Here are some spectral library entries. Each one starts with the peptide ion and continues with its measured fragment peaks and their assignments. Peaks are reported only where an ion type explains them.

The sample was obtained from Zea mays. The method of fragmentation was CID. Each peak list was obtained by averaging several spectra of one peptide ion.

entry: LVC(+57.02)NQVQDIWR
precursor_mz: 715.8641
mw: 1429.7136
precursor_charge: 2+
ions:
  361.193: 17  # y2
  373.183: 38  # b3
  403.136: 17  # internal-C(+57.02)NQ
  474.276: 35  # y3
  589.300: 52  # y4
  598.259: 11  # b5-NH3
  601.264: 22  # y9-NH3^2+
  609.777: 52  # y9^2+
  615.285: 22  # b5
  616.279: 15  # b5 13C
  707.330: 13  # prec-NH3^2+
  707.829: 19  # prec-NH3^2+ 13C
  816.424: 100  # y6
  927.461: 14  # y7-NH3
  944.488: 34  # y7
  1058.519: 64  # y8
  1218.557: 40  # y9
Confidence in the match: 99%

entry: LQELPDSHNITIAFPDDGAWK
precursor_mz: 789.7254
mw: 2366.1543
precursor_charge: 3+
ions:
  242.146: 23  # b2
  371.186: 56  # b3
  394.675: 16  # y7^2+
  461.245: 13  # y4
  468.209: 14  # y8^2+
  484.268: 41  # b4
  574.282: 21  # b10^2+
  576.270: 14  # y5
  615.799: 26  # b11-H2O^2+
  616.299: 29  # b11-NH3^2+
  624.805: 44  # b11^2+
  672.341: 27  # b12-H2O^2+
  681.348: 28  # b12^2+
  707.858: 13  # b13-H2O^2+
  716.864: 56  # b13^2+
  784.042: 15  # prec-NH3^3+
  935.413: 75  # y8
  942.437: 100  # y17^2+
  998.977: 31  # y18^2+
  1006.449: 71  # y9
  1054.496: 12  # y19-H2O^2+
  1063.500: 89  # y19^2+
  1119.528: 27  # y10
  1220.580: 17  # y11
Confidence in the match: 99%

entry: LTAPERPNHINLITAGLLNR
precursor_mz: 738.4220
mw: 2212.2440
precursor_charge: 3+
ions:
  508.761: 19  # b9^2+
  509.265: 23  # b9^2+ 13C
  565.301: 28  # b10^2+
  572.343: 23  # y5
  622.323: 32  # b11^2+
  622.824: 33  # b11^2+ 13C
  643.376: 30  # y6
  667.037: 16  # y18^3+
  678.864: 67  # b12^2+
  732.415: 8  # prec-H2O^3+
  732.737: 32  # prec-NH3^3+
  735.403: 52  # b13^2+
  744.424: 100  # y7
  777.425: 8  # b14-NH3^2+
  785.930: 12  # b14^2+
  786.430: 17  # b14^2+ 13C
  812.439: 9  # b15-H2O^2+
  821.451: 10  # b15^2+
  821.951: 19  # b15^2+ 13C
  857.509: 55  # y8
  879.459: 18  # b8
  964.533: 19  # y17^2+
  965.032: 34  # y17^2+ 13C
  970.597: 26  # y9
  1000.059: 22  # y18^2+
  1016.518: 14  # b9
  1084.635: 29  # y10
  1085.635: 31  # y10 13C
Confidence in the match: 99%